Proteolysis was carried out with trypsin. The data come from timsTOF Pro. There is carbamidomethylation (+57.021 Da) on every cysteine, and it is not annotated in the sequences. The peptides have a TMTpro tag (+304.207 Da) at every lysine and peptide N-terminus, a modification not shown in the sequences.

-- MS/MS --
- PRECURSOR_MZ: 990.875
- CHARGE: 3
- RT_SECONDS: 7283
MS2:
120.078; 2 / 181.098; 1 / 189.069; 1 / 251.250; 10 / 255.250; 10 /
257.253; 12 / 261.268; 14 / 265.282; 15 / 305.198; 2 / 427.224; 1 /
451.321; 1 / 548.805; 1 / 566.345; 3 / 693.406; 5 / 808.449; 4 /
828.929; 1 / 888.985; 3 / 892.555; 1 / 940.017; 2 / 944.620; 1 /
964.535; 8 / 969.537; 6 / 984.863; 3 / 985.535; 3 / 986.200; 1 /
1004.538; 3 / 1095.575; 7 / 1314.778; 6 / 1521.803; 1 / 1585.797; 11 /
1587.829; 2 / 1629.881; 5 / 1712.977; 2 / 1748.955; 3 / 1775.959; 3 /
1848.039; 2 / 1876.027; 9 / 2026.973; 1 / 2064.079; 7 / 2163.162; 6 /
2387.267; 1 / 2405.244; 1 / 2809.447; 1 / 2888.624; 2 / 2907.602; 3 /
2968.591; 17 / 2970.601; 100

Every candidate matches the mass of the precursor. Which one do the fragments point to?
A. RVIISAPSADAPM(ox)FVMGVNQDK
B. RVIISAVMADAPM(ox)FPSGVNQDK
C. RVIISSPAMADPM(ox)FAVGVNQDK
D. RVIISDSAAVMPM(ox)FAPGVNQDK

Candidate A. Match counts for b and y ions: 17 for A, 9 for B, 7 for C and 7 for D.

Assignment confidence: secure, 99%
Interpreted peaks: [(120.078, "imm F"), (451.321, "y1"), (566.345, "y2"), (693.406, "b11++"), (808.449, "y4"), (828.929, "y12++"), (888.985, "b14++"), (944.620, "b6"), (964.535, "y6"), (969.537, "parent-CH4SO+++"), (984.863, "parent-H2O+++"), (1095.575, "y7"), (1314.778, "b10"), (1521.803, "y11-CH4SO"), (1585.797, "y11"), (1629.881, "b13"), (1848.039, "a15"), (1876.027, "b15"), (2026.973, "y16"), (2064.079, "b17"), (2163.162, "b18"), (2387.267, "b20-H2O"), (2405.244, "b20"), (2970.601, "parent")]